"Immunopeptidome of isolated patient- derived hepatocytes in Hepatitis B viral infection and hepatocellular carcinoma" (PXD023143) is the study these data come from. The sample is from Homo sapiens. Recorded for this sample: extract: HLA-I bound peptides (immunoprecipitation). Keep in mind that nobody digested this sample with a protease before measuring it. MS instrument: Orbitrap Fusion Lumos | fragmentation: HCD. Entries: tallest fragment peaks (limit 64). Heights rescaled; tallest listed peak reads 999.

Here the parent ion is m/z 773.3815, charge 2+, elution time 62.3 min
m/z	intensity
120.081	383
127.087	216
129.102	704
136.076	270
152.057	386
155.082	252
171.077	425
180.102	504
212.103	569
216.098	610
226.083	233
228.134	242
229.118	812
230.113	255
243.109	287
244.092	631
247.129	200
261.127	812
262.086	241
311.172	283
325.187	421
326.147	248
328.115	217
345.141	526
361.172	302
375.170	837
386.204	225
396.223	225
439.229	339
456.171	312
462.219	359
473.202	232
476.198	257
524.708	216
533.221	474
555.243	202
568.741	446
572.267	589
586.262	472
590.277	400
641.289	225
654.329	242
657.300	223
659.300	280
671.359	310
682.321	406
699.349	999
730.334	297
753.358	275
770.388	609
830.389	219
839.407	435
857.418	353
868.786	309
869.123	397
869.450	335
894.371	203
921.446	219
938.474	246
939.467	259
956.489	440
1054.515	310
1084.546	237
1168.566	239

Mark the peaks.
247.129  y2+ +EV
361.172  y3+ +N
462.219  y4+ +T
590.277  y5+ +Q
261.127  b2+ +LM(ox)
375.170  b3+ +N
586.262  b5+ +PN
699.349  b6+ +I
770.388  b7+ +A
857.418  b8+ +S
956.489  b9+ +V
1084.546  b10+ +Q
229.118  y2-H2O+
572.267  y5-H2O+
830.389  y8-NH3+
311.172  b3-CH4SO+
682.321  b6-NH3+
753.358  b7-NH3+
839.407  b8-H2O+
938.474  b9-H2O+
939.467  b9-NH3+
1168.566  b11-NH3+
671.359  a6+
212.103  int NP
216.098  int TN
226.083  int NE-H2O
228.134  int NI
230.113  int QT
244.092  int NE
262.086  int M(ox)N
325.187  int PNI
326.147  int NPN
345.141  int TNE
386.204  int NIAS
396.223  int PNIA
439.229  int NPNI
473.202  int QTNE

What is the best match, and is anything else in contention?
LM(ox)NPNIASVQTNEV (99%)

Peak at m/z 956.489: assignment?
The signal at m/z 956.489 is annotated b9+: the first 9 residues (LMNPNIASV), charge 1+.

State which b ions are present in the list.
b2, b3, b5, b6, b7, b8, b9 and b10.

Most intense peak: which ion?
m/z 699.349 is b6+: the first 6 residues (LMNPNI), charge 1+.

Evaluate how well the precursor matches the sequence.
Calc. m/z 773.3825, error -1.3 ppm.